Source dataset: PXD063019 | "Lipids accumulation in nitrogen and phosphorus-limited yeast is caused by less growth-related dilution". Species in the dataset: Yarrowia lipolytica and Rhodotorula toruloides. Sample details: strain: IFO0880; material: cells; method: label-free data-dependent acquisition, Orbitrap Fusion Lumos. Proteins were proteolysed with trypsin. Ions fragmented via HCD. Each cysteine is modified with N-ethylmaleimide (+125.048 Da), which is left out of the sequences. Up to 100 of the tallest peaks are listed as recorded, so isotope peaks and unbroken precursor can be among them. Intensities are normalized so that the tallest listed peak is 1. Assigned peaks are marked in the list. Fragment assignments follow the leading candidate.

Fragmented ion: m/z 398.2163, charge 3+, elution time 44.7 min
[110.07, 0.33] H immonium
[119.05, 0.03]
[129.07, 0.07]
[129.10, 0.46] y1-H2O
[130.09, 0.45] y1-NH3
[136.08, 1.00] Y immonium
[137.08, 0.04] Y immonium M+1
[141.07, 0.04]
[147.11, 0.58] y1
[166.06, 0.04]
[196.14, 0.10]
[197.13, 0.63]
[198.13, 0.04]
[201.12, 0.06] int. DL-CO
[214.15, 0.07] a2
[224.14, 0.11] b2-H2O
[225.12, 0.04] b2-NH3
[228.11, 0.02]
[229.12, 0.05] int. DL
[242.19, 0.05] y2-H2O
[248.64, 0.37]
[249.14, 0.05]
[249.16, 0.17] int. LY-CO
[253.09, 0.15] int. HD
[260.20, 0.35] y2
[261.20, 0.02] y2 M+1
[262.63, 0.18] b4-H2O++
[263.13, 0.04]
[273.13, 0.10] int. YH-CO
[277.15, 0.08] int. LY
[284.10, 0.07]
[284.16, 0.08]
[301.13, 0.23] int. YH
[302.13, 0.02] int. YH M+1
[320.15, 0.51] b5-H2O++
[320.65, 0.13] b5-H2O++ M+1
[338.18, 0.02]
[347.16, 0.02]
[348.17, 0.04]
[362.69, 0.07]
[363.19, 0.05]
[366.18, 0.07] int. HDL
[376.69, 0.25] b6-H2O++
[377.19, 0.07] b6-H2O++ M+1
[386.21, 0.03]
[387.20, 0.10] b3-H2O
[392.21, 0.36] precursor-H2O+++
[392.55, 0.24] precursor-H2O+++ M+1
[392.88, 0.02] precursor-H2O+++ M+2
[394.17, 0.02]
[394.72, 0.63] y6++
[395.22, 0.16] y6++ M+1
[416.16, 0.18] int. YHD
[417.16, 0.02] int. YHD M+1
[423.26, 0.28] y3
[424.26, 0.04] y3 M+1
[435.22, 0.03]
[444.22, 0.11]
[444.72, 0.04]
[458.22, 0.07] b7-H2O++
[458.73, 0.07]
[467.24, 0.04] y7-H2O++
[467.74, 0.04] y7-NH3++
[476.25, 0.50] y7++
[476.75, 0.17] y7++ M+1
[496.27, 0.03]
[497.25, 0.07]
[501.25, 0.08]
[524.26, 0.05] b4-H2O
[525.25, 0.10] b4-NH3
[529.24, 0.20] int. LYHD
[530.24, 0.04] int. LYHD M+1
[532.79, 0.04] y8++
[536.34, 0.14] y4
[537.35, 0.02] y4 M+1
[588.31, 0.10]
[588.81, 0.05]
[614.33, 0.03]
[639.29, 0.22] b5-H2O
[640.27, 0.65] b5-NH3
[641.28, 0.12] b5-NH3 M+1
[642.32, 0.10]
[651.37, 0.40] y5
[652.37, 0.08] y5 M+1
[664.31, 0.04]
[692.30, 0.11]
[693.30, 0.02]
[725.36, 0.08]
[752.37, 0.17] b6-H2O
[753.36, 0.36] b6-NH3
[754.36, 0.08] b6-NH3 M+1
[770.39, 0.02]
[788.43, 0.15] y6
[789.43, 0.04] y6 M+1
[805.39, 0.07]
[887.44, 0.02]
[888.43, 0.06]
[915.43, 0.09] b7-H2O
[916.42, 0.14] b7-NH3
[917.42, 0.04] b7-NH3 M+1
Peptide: QLYHDLYLK
Reliability: firm
PTMs: none
Theoretical neutral mass: 1191.6288 Da
Intensity explained: 80%
Cleavages seen: 8 of 8
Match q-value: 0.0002